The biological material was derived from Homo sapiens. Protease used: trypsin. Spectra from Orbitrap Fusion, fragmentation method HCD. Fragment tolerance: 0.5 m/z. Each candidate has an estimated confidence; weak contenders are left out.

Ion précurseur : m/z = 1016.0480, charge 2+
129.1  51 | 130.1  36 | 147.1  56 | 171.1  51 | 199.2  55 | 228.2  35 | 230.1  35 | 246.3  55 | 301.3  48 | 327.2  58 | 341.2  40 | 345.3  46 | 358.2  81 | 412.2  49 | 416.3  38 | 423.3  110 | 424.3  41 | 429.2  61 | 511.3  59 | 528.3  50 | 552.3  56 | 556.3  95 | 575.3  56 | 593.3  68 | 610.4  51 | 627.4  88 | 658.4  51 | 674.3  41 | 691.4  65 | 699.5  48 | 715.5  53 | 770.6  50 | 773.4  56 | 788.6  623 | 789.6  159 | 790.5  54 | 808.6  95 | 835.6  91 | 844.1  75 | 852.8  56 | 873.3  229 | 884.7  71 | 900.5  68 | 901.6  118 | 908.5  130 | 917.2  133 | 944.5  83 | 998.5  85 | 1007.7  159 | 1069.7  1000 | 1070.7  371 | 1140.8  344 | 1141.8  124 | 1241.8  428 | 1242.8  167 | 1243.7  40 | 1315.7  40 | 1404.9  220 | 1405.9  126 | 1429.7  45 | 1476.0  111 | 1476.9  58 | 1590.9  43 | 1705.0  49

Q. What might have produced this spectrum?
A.
* VVQNDAYTAPALPSSIRTK [very strong]

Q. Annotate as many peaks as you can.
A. y10+ at 1069.7, y7+ at 788.6, y12+ at 1241.8, y10+ M+1 at 1070.7, y11+ at 1140.8, y13+ at 1404.9, y12+ M+1 at 1242.8, y7+ M+1 at 789.6, y17++ at 917.2, y13+ M+1 at 1405.9, y11+ M+1 at 1141.8, y8+ at 901.6, y14+ at 1476.0, b4-H2O+ at 423.3, b5+ at 556.3, b6+ at 627.4, b9-H2O+ at 944.5, y16-H2O++ at 844.1, y8-NH3+ at 884.7, y6+ at 691.4, y14+ M+1 at 1476.9, b3+ at 327.2, y1+ at 147.1, b7-NH3+ at 773.4, b2+ at 199.2, b7+ at 790.5, y1-H2O+ at 129.1, b6-NH3+ at 610.4, a2+ at 171.1, y7-H2O+ at 770.6, a5+ at 528.3, y16+ at 1705.0, y15+ at 1590.9, b12+ at 1243.7

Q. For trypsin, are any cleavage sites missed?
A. missed=1; after R17.

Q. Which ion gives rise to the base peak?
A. Ion y10+ is the peak at m/z 1069.7: the last 10 residues (PALPSSIRTK), charge 1+.

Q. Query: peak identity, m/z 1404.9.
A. The peak at m/z 1404.9 is y13+: the last 13 residues (YTAPALPSSIRTK), charge 1+.